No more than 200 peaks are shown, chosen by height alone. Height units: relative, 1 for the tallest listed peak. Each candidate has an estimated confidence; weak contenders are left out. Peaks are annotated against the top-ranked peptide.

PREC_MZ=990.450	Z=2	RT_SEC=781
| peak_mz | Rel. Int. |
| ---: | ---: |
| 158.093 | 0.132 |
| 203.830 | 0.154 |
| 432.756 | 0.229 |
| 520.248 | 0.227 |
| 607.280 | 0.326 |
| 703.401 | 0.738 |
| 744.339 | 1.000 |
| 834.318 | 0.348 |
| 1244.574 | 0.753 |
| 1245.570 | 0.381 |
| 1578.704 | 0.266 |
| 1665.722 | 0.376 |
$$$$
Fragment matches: 158.093 is y1-17, 520.248 is y6, 607.280 is y7, 744.339 is y8, 1244.574 is y14, 1245.570 is y14 13C, 1578.704 is y18, 1665.722 is y19
Sequences that fit: {"GGSISGGGYGSGGGK(+57.02)HSSGGGSR": "35%"}

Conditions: Organism: Homo sapiens. Sample conditions: material: skin, forearm (sun-exposed). enzyme=trypsin. Instrument: LTQ Orbitrap Velos.